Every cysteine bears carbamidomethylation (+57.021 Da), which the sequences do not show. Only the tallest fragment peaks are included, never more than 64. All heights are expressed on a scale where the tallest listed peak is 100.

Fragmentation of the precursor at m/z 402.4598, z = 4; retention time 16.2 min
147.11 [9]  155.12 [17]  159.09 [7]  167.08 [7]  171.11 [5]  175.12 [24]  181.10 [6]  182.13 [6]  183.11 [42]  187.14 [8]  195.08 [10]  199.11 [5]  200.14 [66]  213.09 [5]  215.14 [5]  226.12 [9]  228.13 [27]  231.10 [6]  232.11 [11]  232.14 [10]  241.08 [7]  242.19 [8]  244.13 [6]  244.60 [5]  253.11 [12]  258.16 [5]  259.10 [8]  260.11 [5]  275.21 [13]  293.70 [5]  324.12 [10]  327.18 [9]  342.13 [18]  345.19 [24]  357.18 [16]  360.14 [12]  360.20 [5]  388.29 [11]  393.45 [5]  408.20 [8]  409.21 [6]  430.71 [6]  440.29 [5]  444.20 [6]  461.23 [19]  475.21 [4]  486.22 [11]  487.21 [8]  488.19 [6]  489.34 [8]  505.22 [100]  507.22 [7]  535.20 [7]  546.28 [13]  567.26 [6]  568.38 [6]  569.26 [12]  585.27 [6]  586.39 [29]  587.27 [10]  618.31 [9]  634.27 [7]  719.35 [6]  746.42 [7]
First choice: QVDKMCVCPTLKK (99%)
Modifications: only the fixed ones
Elemental formula: C67H119N19O20S3
Monoisotopic mass: 1605.8041 Da
Mass error: +3.7 ppm
Cleavages seen: 7 of 12
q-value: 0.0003
Source protein: 2S seed storage protein 5 (SESA5, Q9FH31)
Residues: 108-120
Taxon: Arabidopsis thaliana
Measured neutral mass: 1605.810 Da
Order taken from the database: Q1-V2, D3-V7
Fragment ions:
m/z 200.14: a2
m/z 586.39: y5
m/z 228.13: b2
m/z 275.21: y2
m/z 388.29: y3
m/z 147.11: y1
m/z 489.34: y4
m/z 746.42: y6
m/z 535.20: int. DKMC
m/z 585.27: b5-NH3
m/z 568.38: y5-H2O
m/z 293.70: y5 2+
m/z 440.29: int. PTLK

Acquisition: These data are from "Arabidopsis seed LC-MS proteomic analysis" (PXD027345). The sample originates from Arabidopsis thaliana. The study follows total protein levels in Arabidopsis seeds at five physiological stages of germination: dry seed and 6, 26, 48 and 72 hours after imbibition, each in three biological replicates. The proteome was compared with total and polysome-associated mRNA from the same extracts to test whether changes in polysome association precede changes in protein abundance. Conditions of this sample: strain: Columbia-0; material: germinating seeds; genotype: wild type; extract: total protein, chloroform/methanol precipitation, tryptic digest. The protease here was trypsin. Acquired on Q Exactive HF with HCD.